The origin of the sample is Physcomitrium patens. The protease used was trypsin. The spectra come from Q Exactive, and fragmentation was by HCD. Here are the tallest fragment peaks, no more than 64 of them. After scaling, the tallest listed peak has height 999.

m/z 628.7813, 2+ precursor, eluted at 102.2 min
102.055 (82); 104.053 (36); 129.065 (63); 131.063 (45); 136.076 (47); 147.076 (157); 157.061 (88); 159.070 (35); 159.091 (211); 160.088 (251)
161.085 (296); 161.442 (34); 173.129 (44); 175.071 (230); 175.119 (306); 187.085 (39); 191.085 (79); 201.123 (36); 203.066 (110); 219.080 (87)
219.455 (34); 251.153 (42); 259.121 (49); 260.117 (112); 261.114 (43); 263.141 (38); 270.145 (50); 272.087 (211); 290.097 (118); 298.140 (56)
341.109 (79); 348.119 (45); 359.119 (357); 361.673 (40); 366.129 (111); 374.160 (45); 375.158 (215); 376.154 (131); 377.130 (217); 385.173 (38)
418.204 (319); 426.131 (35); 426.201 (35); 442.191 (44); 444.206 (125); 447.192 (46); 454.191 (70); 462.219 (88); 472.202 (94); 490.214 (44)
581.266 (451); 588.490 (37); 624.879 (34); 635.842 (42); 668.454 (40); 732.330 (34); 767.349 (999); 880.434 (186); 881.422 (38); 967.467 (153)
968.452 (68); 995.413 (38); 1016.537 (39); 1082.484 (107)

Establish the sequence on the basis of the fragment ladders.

Precursor (2+) at m/z 628.7813: neutral mass 1255.548 Da.

y ions in order from the C-terminus, measured from water plus a proton (19.018):
y1 175.119: +156.101 = R
y ion 418.204: +243.085 = possibly D + Q, or E + N, or G + W (order not shown)
y ion 581.266: +163.062 = Y
y ion 767.349: +186.083 = W
y ion 880.434: +113.085 = L/I
y ion 967.467: +87.033 = S
y ion 1082.484: +115.017 = D
End of the y ladder to MH+: 174.07 = perhaps S + S

b-ion series, N-terminus onward, starting at 1.007 (a proton):
b2 175.071: +174.064 = perhaps S + S
b3 290.097: +115.026 = D
b4 377.130: +87.033 = S
b5 490.214: +113.084 = L/I

Putting the steps together: [174.064]DSLWY[243.085]R. This is not a full sequence. Any L could be I.

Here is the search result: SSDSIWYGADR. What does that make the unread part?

Gap 174.064 -> SS (174.064)
Gap 243.085 -> GAD (243.086)
Total: 1255.547 Da calculated, 1255.548 Da from the precursor.

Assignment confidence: 0.99
Fragment assignments: 129.065 -> internal GA | 136.076 -> immonium Y | 147.076 -> a2 | 157.061 -> b2-H2O | 159.091 -> immonium W | 173.129 -> internal SI-CO | 175.071 -> b2 | 175.119 -> y1 | 201.123 -> internal SI | 203.066 -> internal SD | 272.087 -> b3-H2O | 290.097 -> b3 | 359.119 -> b4-H2O | 377.130 -> b4 | 418.204 -> y4 | 462.219 -> a5 | 472.202 -> b5-H2O | 490.214 -> b5 | 581.266 -> y5 | 767.349 -> y6 | 880.434 -> y7 | 967.467 -> y8 | 1082.484 -> y9